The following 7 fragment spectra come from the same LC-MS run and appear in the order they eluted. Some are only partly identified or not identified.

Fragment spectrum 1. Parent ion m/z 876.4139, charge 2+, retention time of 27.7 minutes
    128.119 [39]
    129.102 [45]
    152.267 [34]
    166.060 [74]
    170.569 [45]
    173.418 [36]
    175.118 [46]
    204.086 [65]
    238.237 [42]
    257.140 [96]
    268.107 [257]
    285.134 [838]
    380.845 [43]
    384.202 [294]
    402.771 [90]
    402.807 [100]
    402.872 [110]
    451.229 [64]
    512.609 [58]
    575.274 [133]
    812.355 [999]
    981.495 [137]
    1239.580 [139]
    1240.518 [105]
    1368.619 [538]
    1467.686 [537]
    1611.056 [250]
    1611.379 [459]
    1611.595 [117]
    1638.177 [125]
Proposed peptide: FHVEEEGKGVSPTGEK with a sodium ion in place of a proton (+21.982 Da); the site is not settled (0.40)
Ion assignments:
b2 285.134
y13 1368.619
y14 1467.686
b3 384.202
y12 1239.580
y10 981.495
a2 257.140
y1-H2O 129.102

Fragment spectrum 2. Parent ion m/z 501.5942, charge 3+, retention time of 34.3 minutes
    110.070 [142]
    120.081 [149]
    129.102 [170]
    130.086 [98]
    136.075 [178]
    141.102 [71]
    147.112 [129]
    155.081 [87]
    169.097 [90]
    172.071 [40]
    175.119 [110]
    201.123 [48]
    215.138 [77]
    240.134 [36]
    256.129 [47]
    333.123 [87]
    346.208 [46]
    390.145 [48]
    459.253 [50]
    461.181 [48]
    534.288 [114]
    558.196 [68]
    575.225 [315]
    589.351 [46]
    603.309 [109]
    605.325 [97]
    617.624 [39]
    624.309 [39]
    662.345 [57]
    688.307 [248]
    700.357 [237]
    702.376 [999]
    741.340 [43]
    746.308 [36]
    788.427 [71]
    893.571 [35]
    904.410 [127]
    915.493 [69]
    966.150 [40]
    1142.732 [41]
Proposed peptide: [+57.0215]-GAM[+15.9949]QNIIPASTGAAK (0.40)
Ion assignments:
y8 702.376
b5 575.225
b6 688.307
y1-H2O 129.102
y1 147.112
y6 534.288
y1-NH3 130.086
y7 605.325
int(PA) 169.097
b3 333.123
int(PA-CO) 141.102
b5-NH3 558.196
b4 461.181
y2-NH3 201.123
int(M[+15.9949]QN) 390.145
int(PAS) 256.129
y4 346.208
b6-CH4SO 624.309

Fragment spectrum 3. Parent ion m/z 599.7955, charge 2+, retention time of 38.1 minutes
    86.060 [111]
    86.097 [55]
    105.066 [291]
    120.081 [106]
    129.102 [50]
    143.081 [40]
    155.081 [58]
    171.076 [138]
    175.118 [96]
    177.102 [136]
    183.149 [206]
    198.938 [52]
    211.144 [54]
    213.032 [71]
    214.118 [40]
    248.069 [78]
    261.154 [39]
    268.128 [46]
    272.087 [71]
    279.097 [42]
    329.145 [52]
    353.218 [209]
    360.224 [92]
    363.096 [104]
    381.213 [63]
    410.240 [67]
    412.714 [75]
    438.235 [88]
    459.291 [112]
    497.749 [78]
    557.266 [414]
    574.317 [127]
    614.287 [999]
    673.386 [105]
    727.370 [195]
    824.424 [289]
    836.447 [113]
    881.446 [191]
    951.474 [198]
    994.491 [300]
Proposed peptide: GFP[+15.9949]GPIGPP[+15.9949]GDR (0.70)
Ion assignments:
y6 614.287
y5 557.266
y10 994.491
y8 824.424
int(PI-CO) 183.149
y7 727.370
y9 881.446
int(P[+15.9949]G) 171.076
a2 177.102
immonium F 120.081
y1 175.118
int(P[+15.9949]GPIG) 438.235
y10(2+) 497.749
y8(2+) 412.714
int(P[+15.9949]GPI) 381.213
int(GP) 155.081
immonium L/I 86.097
int(PI) 211.144
int(P[+15.9949]GP) 268.128
int(P[+15.9949]G-CO) 143.081

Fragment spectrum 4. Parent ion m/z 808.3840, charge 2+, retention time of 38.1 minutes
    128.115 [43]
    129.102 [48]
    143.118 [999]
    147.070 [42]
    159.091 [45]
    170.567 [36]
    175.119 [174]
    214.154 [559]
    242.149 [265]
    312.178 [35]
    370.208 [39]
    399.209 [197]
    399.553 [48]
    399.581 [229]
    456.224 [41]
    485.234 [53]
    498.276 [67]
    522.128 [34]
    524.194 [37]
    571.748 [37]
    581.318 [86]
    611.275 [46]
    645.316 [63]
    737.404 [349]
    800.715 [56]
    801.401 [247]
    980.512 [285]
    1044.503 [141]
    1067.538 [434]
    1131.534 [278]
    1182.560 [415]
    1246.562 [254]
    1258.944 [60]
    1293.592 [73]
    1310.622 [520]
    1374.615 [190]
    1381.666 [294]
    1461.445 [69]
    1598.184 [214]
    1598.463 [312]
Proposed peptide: [+57.0215]-LAQDSGWGVM[+15.9949]VSHR (0.70)
Ion assignments:
a1 143.118
a2 214.154
y12-CH4SO 1310.622
y10-CH4SO 1067.538
y11-CH4SO 1182.560
y7-CH4SO 737.404
y13-CH4SO 1381.666
y10 1131.534
b2 242.149
y11 1246.562
y7 801.401
y3 399.209
y12 1374.615
y1 175.119
y9 1044.503
y5-CH4SO 581.318
y4 498.276
y5 645.316
b4 485.234
b6-H2O 611.275
immonium W 159.091
b3 370.208
y2 312.178

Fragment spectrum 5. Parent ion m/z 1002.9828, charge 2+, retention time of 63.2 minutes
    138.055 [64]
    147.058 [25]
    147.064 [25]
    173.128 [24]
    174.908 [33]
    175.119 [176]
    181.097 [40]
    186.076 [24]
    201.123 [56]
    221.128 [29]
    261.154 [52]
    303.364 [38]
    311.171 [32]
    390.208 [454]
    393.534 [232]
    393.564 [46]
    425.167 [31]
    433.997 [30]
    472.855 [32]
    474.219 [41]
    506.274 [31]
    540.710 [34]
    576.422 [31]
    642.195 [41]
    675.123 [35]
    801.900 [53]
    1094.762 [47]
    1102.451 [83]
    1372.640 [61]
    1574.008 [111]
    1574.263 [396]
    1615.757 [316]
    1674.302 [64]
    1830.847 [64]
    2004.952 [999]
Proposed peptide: unknown

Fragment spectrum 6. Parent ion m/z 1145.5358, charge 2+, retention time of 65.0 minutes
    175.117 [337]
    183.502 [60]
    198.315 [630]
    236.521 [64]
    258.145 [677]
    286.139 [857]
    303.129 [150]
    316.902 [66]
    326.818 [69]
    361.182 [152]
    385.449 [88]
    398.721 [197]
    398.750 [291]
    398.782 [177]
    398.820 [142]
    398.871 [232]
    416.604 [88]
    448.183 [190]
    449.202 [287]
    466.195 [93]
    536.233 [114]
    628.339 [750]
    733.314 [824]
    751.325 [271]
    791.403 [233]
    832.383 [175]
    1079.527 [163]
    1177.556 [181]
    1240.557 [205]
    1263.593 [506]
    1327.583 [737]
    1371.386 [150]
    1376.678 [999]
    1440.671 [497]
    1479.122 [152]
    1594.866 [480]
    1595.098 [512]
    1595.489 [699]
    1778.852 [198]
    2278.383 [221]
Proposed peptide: [+57.0215]-DLYSNTVLSGGSTM[+15.9949]YPGIADR (0.70)
Ion assignments:
y14-CH4SO 1376.678
b2 286.139
b6-H2O 733.314
y6 628.339
y13 1327.583
a2 258.145
y13-CH4SO 1263.593
y14 1440.671
y1 175.117
b3 449.202
b6 751.325
y7 791.403
y12 1240.557
b7-H2O 832.383
y3 361.182
int(SNT) 303.129
b4 536.233
int(YSNT) 466.195

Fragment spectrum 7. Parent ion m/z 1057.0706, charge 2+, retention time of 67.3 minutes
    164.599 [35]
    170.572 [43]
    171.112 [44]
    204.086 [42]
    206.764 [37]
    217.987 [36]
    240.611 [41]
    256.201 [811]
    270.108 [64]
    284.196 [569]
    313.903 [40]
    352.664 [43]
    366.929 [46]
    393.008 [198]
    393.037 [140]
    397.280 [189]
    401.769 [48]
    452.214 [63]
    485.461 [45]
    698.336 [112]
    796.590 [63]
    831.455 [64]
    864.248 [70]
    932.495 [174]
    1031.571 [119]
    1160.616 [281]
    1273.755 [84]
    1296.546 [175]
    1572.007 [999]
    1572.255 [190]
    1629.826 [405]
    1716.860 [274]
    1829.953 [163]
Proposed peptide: [+57.0215]-ILLSPGDTVEVTNDGATILK (0.35)
Ion assignments:
a2 256.201
b2 284.196
y16 1629.826
y11 1160.616
y17 1716.860
b3 397.280
y9 932.495
y18 1829.953
y10 1031.571
int(PGD) 270.108
y8 831.455
b1 171.112

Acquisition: Sampled organism(s): Schistosoma mansoni. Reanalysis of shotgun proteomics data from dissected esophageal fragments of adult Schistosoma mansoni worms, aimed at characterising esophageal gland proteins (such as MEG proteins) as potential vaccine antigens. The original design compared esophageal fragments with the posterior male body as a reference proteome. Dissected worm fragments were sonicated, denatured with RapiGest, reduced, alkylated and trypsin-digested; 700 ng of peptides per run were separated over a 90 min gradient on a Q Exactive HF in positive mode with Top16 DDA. Experimental condition: material: esophageal fragment of adult worm; time: adult, 45 days after mouse infection. Digested with trypsin. Spectrometer: Q Exactive HF.